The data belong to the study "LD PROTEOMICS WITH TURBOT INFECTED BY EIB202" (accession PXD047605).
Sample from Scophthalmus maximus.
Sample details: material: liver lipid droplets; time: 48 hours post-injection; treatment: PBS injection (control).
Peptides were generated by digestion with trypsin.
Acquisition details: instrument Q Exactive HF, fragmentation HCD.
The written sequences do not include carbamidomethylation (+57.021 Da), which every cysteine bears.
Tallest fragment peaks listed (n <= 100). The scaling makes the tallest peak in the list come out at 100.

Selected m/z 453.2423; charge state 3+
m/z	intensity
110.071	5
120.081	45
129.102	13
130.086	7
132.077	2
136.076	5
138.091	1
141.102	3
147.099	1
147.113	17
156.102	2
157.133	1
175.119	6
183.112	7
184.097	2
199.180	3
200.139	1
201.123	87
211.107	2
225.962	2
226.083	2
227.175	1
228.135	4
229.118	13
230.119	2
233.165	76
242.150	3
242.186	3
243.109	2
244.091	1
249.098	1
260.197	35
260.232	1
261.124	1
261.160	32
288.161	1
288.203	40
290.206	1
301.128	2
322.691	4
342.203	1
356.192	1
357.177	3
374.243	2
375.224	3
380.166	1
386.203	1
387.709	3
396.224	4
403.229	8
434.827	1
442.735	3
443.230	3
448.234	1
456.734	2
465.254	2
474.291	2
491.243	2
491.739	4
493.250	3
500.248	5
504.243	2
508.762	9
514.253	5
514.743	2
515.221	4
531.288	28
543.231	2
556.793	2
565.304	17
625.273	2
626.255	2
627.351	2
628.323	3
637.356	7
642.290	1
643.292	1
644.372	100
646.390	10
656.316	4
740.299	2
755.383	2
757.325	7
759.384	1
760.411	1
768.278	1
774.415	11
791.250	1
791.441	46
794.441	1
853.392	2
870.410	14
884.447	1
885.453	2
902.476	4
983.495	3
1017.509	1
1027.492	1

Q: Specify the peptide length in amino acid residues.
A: Its length is 11 residues.

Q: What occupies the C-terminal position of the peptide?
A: K (lysine).

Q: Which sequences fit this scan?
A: DLLNQHYVDLK
ID confidence: 0.99

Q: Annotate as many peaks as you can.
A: a2 at 201.123 | y2 at 260.197 | y9 2+ at 565.304 | y1 at 147.113 | y1-H2O at 129.102 | b2 at 229.118 | y6 at 774.415 | y8 2+ at 508.762 | y1-NH3 at 130.086 | y5 at 637.356 | immonium H at 110.071 | immonium Y at 136.076 | y8-NH3 2+ at 500.248 | internal HYVD at 515.221 | y7 at 902.476 | internal LNQH at 493.250 | y3 at 375.224 | y7-H2O 2+ at 442.735 | y6 2+ at 387.709 | y7-NH3 2+ at 443.230 | b8 at 983.495 | y2-H2O at 242.186 | y4 at 474.291 | y7-NH3 at 885.453 | b2-H2O at 211.107 | y9-NH3 2+ at 556.793 | b2 iso1 at 230.119 | internal NQHY at 543.231 | internal NQH at 380.166 | b3 at 342.203 | internal LNQ at 356.192

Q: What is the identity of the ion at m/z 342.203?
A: The peak at m/z 342.203 belongs to b3, i.e. the first 3 residues (DLL), charge 1+.

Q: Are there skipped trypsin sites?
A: Zero.